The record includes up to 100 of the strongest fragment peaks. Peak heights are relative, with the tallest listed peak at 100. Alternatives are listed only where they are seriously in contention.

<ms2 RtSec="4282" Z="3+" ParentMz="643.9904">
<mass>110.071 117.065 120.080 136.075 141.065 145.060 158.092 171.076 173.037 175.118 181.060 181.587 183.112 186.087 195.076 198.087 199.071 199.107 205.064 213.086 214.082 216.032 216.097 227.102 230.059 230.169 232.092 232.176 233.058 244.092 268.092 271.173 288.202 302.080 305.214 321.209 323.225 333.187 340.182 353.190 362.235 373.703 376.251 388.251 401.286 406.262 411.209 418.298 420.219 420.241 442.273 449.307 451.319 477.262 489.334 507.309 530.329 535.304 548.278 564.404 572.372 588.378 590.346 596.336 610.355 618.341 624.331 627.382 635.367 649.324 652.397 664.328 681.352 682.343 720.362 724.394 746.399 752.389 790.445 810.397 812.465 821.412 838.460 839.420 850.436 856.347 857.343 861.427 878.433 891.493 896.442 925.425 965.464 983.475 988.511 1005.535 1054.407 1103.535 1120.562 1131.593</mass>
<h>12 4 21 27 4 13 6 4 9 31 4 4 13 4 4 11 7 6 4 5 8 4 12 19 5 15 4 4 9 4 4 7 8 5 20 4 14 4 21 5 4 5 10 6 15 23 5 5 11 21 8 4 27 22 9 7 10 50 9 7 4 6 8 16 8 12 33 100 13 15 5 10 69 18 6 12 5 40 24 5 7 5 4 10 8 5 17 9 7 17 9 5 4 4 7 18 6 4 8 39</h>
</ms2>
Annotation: y1 +R 175.118, y2 +L 288.202, y3 +I 401.286, y4 +E 530.329, y5 +P 627.382, y6 +Y 790.445, y7 +T 891.493, y8 +N 1005.535, y9 +D 1120.562, b1 +(tmtpro)-T 406.262, b2 +E 535.304, b3 +M(ox) 682.343, b4 +Q 810.397, b5 +D 925.425, y1-NH3 158.092, y2-NH3 271.173, y5-NH3 610.355, y8-NH3 988.511, y9-NH3 1103.535, b3-CH4SO 618.341, b3-H2O 664.328, b4-CH4SO 746.399, b5-CH4SO 861.427, a2 507.309, immonium Y 136.075, whole tag 305.214
Peptide matches:
  (tmtpro)-TEM(ox)QDNTYPEILR - 0.99
PTMs: a TMTpro tag on the N-terminus and oxidation on M3; Chemical formula: C76[13C]7H133N19[15N]2O29S; Error: +1.0 ppm; Intensity explained: 37%; Cleavages seen: 12 of 12; Residues the ladder does not order: none

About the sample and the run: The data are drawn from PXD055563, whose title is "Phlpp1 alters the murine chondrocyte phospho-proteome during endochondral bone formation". The specimen is from Mus musculus. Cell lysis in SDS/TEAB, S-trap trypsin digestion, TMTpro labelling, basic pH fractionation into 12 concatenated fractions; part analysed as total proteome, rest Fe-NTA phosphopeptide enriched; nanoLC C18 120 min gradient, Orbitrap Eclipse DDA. Sample conditions: material: chondrocytes; extract: total protein (unenriched); fraction: 03. Peptides were generated by digestion with trypsin.